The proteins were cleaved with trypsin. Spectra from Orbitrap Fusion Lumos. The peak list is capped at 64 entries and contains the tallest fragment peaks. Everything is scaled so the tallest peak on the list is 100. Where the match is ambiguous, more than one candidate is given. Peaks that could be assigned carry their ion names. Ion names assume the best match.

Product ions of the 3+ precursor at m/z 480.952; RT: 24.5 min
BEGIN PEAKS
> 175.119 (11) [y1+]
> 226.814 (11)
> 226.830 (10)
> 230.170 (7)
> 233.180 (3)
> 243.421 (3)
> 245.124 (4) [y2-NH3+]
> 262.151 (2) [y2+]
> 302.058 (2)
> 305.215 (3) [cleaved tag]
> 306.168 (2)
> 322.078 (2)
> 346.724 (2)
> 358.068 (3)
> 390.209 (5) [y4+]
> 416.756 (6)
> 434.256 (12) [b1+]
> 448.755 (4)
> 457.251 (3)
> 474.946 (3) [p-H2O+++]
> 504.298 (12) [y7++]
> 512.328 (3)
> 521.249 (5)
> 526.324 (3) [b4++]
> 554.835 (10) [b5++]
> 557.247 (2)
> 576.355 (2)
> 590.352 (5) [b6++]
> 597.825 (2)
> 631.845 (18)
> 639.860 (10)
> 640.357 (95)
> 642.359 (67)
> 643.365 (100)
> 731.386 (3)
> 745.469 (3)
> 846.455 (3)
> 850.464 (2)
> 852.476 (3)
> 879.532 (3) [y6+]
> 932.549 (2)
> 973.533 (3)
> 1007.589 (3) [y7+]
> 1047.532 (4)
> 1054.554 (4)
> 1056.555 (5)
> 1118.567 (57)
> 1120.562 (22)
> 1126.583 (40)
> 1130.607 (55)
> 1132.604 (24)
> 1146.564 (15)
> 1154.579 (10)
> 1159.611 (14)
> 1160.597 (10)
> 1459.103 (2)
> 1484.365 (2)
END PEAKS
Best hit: (tmtpro)-EQGK(tmtpro)GASR (0.90)
Elemental formula: C48[13C]14H107N15[15N]4O19
Theoretical neutral mass: 1439.8342 Da
Explained intensity: 11%
Bond coverage: 6 of 7
Precursor neutral mass: 1439.834 Da
Stretches of unproven order: G3-K4